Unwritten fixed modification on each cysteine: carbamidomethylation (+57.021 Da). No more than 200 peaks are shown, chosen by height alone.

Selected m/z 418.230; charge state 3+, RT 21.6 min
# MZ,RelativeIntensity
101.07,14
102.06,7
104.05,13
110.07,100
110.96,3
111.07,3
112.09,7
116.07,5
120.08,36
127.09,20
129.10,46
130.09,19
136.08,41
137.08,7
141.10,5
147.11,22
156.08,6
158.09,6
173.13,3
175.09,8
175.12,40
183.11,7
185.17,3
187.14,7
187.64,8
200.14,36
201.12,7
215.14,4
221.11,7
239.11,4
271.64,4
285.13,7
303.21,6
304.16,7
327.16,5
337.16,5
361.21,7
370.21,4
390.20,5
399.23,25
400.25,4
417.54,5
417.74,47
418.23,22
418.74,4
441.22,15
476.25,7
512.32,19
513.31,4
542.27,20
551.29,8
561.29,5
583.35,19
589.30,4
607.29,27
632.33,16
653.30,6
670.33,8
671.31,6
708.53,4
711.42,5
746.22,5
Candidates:
  RLELAQTHER | 99%
Mods: none | Chemical formula: C52H89N19O17 | Monoisotopic mass: 1251.6684 Da | Share of listed intensity explained: 41% | Backbone bonds with an ion: 7 of 9 | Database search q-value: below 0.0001 | Source protein: KN motif and ankyrin repeat domain-containing protein 3 (KANK3, Q6NY19) | Species: Homo sapiens
Labelled peaks: 101.07 Imm-Q; 102.06 Imm-E; 110.07 Imm-H; 111.07 Imm-H iso1; 112.09 Imm-R-NH3; 127.09 b2-NH3^2; 158.09 y1-NH3; 175.12 y1; 221.11 y3^2; 239.11 int(TH); 271.64 y4^2; 304.16 y2; 327.16 y5-NH3^2; 399.23 b3; 441.22 y3; 512.32 b4; 542.27 y4; 583.35 b5; 653.30 y5-NH3; 670.33 y5; 711.42 b6

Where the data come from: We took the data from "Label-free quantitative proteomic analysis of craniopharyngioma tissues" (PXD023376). Species of origin: Homo sapiens. Sample details: material: tumor tissue; clinical group: adamantinomatous craniopharyngioma. Protease for the digest: trypsin. Which instrument and fragmentation? Q Exactive Plus and HCD.